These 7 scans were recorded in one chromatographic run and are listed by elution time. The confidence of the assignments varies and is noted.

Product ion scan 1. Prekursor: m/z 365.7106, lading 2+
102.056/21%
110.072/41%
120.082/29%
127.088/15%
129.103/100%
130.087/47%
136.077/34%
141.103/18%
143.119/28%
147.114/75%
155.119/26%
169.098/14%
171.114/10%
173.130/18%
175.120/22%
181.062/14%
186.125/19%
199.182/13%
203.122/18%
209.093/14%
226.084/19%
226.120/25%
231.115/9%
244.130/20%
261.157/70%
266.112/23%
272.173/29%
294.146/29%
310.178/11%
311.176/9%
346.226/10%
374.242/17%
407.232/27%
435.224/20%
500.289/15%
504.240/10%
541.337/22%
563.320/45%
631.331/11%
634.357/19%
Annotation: -
Suggested sequence: no peptide assigned

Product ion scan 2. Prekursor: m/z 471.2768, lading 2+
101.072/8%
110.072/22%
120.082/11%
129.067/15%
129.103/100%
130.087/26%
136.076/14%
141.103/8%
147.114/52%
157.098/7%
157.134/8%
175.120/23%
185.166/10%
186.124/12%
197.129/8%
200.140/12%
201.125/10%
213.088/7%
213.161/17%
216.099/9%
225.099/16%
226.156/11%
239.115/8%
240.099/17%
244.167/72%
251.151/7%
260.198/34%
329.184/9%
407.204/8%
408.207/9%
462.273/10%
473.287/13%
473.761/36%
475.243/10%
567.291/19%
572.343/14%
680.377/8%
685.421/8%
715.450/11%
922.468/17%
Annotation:
- y1, 147.11
- y2, 244.17
- y5, 572.34
- y6, 685.42
- y1-18, 129.10
- y1-17, 130.09
- y2-18, 226.16
- b2-18, 239.12
- b2-17, 240.10
- b5-18, 567.29
- b6-18, 680.38
- a1, 101.07
- precursor-18(2+), 462.27
- internal ITN, 329.18
Suggested sequence: QQITNIPK [0.90]
Calculated monoisotopic mass: 940.5342 Da
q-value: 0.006
Protein: Uncharacterized protein (CAALFM_C109520CA, Q5APE9)

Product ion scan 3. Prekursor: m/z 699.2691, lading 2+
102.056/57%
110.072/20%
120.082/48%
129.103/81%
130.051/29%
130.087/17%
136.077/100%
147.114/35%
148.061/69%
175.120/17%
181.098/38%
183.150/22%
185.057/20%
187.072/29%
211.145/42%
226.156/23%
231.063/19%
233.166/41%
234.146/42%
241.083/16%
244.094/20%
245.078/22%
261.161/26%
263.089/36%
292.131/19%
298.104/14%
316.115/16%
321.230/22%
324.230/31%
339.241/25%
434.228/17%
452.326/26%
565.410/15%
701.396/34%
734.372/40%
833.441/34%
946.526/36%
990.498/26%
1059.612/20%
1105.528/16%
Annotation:
- y1, 148.06
- y2, 263.09
- b2, 261.16
- y1-18, 130.05
- y2-18, 245.08
- a2, 233.17
- internal GEG, 244.09
- internal EGE-18, 298.10
- internal EGE, 316.12
- Imm-E, 102.06
- Imm-F, 120.08
Suggested sequence: FLEGEGEEEDDE [0.70]
Apparently also in the isolation window: KPLIIVGSGVAESK (2+, m/z 699.43): y1 147.11, b2 226.16, y2 234.15, b3 339.24, y4 434.23, b4 452.33, b5 565.41, y8 734.37, y9 833.44, y10 946.53, y11 1059.61

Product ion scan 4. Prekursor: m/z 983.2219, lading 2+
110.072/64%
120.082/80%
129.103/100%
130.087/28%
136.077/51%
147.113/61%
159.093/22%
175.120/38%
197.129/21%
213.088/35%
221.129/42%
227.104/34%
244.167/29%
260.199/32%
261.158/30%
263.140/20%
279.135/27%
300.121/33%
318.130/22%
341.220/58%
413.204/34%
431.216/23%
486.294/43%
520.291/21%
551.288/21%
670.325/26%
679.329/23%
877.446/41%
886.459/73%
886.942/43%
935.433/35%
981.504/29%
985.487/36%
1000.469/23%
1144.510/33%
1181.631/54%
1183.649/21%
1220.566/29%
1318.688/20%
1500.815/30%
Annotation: -
Suggested sequence: unidentified

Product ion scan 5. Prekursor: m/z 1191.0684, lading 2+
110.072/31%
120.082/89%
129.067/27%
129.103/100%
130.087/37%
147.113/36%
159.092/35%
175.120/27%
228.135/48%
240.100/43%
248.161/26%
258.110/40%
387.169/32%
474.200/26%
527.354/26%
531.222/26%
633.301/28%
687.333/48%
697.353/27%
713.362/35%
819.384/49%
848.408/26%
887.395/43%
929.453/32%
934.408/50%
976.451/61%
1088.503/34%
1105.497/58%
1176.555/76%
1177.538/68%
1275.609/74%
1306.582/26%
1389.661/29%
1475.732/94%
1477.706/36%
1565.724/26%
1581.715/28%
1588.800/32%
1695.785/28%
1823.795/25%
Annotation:
- y1, 147.11
- y5, 633.30
- y6, 819.38
- y7, 934.41
- y13, 1581.72
- y16(2+), 976.45
- b2, 228.14
- b6, 687.33
- b8, 929.45
- y1-18, 129.10
- y1-17, 130.09
- Imm-F, 120.08
- Imm-W, 159.09
Suggested sequence: INSDKELEFSNAVDWGNWEK [0.90]; alternatively EQFSGENISIVAEGANEEDLTK at M+1 [0.05]
Different peptides fit this precursor.
Calculated monoisotopic mass: 2380.0972 Da
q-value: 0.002
Protein: NADPH:adrenodoxin oxidoreductase, mitochondrial (FOB64_000988, A0A8H6F6V5)

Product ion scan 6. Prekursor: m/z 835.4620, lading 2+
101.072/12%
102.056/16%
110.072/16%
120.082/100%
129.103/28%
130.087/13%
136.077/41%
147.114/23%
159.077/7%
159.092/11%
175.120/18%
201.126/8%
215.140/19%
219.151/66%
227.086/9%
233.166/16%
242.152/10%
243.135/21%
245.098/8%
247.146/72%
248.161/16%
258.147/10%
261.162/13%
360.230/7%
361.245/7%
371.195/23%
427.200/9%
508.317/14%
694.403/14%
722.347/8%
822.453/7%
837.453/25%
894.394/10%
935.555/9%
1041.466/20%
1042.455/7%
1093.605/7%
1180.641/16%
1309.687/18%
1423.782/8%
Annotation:
- y1, 147.11
- y2, 248.16
- y3, 361.25
- y4, 508.32
- y5, 694.40
- y6, 822.45
- y9, 1093.61
- y10, 1180.64
- y11, 1309.69
- b2, 247.15
- b3, 360.23
- y1-18, 129.10
- y1-17, 130.09
- a2, 219.15
- internal SA, 159.08
- internal IT, 215.14
- internal FI-28, 233.17
- internal LQ, 242.15
- internal IE, 243.14
- internal FI, 261.16
- Imm-Q, 101.07
- Imm-E, 102.06
- Imm-F, 120.08
- Imm-W, 159.09
Suggested sequence: VFIESSALQWFITK at M+1 [0.90]
Calculated monoisotopic mass: 1667.8923 Da

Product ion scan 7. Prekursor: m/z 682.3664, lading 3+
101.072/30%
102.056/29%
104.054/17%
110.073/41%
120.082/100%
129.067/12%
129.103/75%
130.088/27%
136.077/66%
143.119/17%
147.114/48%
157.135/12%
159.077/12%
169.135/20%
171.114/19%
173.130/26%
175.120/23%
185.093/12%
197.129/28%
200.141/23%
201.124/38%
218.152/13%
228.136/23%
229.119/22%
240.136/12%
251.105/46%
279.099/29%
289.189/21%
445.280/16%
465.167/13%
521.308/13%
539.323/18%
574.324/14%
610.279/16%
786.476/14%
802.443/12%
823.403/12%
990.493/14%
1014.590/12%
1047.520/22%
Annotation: -
Suggested sequence: unknown

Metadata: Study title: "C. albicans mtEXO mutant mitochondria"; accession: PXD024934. The sample under study is from Candida albicans. Digestion was done with trypsin. Acquired on LTQ Orbitrap Elite with HCD.